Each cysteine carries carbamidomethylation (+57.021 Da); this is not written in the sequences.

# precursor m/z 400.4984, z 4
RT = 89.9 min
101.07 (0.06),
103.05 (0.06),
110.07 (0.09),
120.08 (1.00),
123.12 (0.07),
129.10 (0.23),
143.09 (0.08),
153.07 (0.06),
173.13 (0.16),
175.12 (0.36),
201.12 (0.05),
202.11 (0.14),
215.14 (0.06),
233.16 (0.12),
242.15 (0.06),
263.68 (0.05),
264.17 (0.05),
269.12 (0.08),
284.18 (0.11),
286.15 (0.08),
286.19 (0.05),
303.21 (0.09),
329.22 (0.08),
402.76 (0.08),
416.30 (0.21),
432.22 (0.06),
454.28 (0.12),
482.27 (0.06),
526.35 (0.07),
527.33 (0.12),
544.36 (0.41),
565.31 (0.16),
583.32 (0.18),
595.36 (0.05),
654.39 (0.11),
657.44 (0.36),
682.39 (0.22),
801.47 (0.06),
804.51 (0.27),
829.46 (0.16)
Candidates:
- IERPVTVFLQLKR	99%
Mods: none
Formula: C74H127N21O18
Calculated mass: 1597.9668 Da
Mass error: -1.4 ppm
Bond coverage: 7 of 12
Source protein: Nuclear factor NF-kappa-B p100 subunit (NFKB2, Q00653)
Observed mass: 1597.964 Da
Order taken from the database: I1-V5, T6-V7
Fragment ions:
mz,ion
101.07,Q immonium
120.08,F immonium
173.13,internal VT-CO
175.12,y1
201.12,internal VT
215.14,a2
242.15,internal LQ
264.17,y4-NH3^2
286.15,internal ER
286.19,y2-NH3
303.21,y2
329.22,y5^2
402.76,y6^2
416.30,y3
454.28,internal RPVT
482.27,internal ERPV
526.35,y4-H2O
527.33,y4-NH3
544.36,y4
595.36,b5
657.44,y5
804.51,y6

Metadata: Origin (species): Homo sapiens. Recorded for this sample: material: primary fibroblasts; treatment: untreated control; extract: cytoplasmic fraction; method: LC-MS/MS data-dependent, Q Exactive, label-free. Peptides were generated by digestion with trypsin. Fragmentation was done with HCD.